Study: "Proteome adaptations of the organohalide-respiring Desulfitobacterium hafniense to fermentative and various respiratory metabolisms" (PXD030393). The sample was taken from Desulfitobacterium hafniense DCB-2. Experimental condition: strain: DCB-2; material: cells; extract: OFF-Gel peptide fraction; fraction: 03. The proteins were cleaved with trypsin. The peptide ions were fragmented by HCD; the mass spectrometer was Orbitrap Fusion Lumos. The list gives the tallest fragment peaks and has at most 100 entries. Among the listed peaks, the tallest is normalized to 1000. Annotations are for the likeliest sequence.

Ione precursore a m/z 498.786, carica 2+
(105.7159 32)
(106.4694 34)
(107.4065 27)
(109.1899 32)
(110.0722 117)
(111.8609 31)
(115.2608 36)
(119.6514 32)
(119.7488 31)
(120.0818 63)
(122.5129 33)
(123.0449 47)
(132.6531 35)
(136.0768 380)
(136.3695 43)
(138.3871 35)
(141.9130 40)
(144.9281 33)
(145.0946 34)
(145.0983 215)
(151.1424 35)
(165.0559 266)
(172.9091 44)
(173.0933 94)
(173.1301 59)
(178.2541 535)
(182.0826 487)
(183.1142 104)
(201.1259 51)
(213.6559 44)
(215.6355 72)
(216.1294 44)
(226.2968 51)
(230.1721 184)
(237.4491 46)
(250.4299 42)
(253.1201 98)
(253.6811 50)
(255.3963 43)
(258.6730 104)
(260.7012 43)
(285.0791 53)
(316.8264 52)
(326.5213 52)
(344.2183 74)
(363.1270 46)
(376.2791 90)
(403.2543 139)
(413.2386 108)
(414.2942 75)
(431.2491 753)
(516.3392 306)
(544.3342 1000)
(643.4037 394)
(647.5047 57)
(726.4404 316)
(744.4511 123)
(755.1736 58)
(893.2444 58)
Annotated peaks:
- 136.0768: immonium Y
- 145.0983: internal-TA-CO
- 173.0933: internal-TA
- 173.1301: internal-SI-CO
- 182.0826: y1
- 183.1142: internal-SI-H2O
- 201.1259: internal-SI
- 230.1721: cleaved tag
- 253.1201: y2
- 344.2183: b1
- 403.2543: a2
- 413.2386: b2-H2O
- 431.2491: b2
- 516.3392: a3
- 544.3342: b3
- 643.4037: b4
- 726.4404: b5-H2O
- 744.4511: b5
Proposed sequence: [TMT6plex]-NSIVTAY (99%)
Elemental formula: C42[13C]4H74N9[15N]O14
Monoisotopic mass: 995.5491 Da
Protein's organism: Desulfitobacterium hafniense
Precursor neutral mass: 995.557 Da
Cleavage: one end was not made by the enzyme